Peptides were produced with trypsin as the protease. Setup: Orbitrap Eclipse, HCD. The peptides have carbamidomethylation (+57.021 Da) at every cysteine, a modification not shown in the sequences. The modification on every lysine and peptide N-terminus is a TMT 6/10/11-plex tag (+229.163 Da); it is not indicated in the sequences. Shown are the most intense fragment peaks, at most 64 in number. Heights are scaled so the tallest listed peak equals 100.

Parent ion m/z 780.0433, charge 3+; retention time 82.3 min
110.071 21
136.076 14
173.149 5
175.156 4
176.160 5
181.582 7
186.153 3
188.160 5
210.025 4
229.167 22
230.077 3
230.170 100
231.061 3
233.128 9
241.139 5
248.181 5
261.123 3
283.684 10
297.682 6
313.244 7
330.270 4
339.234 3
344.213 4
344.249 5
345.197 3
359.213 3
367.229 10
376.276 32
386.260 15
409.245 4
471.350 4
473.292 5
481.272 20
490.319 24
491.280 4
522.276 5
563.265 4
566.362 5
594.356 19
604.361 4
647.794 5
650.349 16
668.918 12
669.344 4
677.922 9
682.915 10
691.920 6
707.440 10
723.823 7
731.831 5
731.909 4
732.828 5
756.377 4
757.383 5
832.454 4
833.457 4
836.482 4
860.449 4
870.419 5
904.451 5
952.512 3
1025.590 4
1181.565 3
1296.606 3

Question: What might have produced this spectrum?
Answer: HNIIEDDDNIS[Phospho]LCNK
Posterior probability: 99%

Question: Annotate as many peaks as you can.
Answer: 110.071 [imm H], 230.170 [cleaved tag], 241.139 [b2++], 297.682 [b3++], 339.234 [a1], 367.229 [b1], 376.276 [y1], 473.292 [y2-NH3], 481.272 [b2], 490.319 [y2], 566.362 [a3], 594.356 [b3], 650.349 [y3], 707.440 [b4], 832.454 [y5-H3PO4], 833.457 [y5-H3PO4 isotope], 836.482 [b5], 1181.565 [b8]